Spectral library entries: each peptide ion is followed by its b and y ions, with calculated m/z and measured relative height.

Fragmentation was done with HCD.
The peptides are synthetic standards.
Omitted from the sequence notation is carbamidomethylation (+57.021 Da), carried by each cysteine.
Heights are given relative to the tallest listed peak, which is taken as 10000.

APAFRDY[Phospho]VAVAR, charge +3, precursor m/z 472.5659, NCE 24
169.10,944 <b2>
246.16,189 <y2>
345.22,378 <y3>
416.26,1132 <y4>
451.18,566 <b7(2+)>
500.72,566 <b8(2+)>
515.25,378 <y8(2+)>
515.33,189 <y5>
588.78,2265 <y9(2+)>
624.30,10000 <y10(2+)>
672.83,4152 <y11(2+)>

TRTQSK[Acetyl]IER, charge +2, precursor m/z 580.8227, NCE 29
175.12,10000 <y1>
258.16,1500 <b2>
304.16,300 <y2>
372.70,900 <b6(2+)>
429.25,200 <b7(2+)>
452.25,300 <y7(2+)>
487.26,300 <b4>
530.30,700 <y8(2+)>
574.29,300 <b5>
587.35,1000 <y4>
674.38,3799 <y5>
744.40,2000 <b6>
802.44,1300 <y6>
857.48,2700 <b7>
903.49,6299 <y7>
986.53,6802 <b8>

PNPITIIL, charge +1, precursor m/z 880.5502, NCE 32
212.10,10000 <b2>
245.19,500 <y2>
309.16,4900 <b3>
422.24,6001 <b4>
523.29,4900 <b5>
636.37,3701 <b6>
669.45,2000 <y6>
749.46,1400 <b7>

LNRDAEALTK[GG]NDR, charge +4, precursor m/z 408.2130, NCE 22
175.12,1000 <y1>
228.13,300 <b2>
250.13,700 <b4(2+)>
285.65,700 <b5(2+)>
287.49,300 <y6(3+)>
290.15,1000 <y2>
311.17,300 <y7(3+)>
323.67,1000 <y4(2+)>
350.17,1899 <b6(2+)>
354.18,100 <y8(3+)>
374.19,5400 <y5(2+)>
384.24,100 <b3>
385.69,1600 <b7(2+)>
404.19,4600 <y3>
430.73,3401 <y6(2+)>
442.24,500 <b8(2+)>
466.25,3101 <y7(2+)>
468.24,2500 <y11(3+)>
492.76,400 <b9(2+)>
499.26,600 <b4>
506.25,10000 <y12(3+)>
530.77,500 <y8(2+)>
566.29,200 <y9(2+)>
570.30,1400 <b5>
646.33,1400 <y4>
699.34,1300 <b6>
747.37,1899 <y5>
770.38,2100 <b7>
860.46,200 <y6>
883.46,200 <b8>

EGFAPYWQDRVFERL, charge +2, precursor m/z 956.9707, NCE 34
187.07,4167 <b2>
288.20,4167 <y2>
334.14,8750 <b3>
405.18,1666 <b4>
417.25,833 <y3>
502.23,833 <b5>
564.31,1666 <y4>
624.83,833 <y9(2+)>
663.38,1666 <y5>
754.89,4583 <y11(2+)>
790.40,2084 <y12(2+)>
819.48,5000 <y6>
851.37,417 <b7>
863.94,833 <y13(2+)>
891.42,10000 <b14(2+)>
892.45,7915 <y14(2+)>
1094.46,833 <b9>
1250.56,833 <b10>
1508.76,833 <y11>
1625.74,1666 <b13>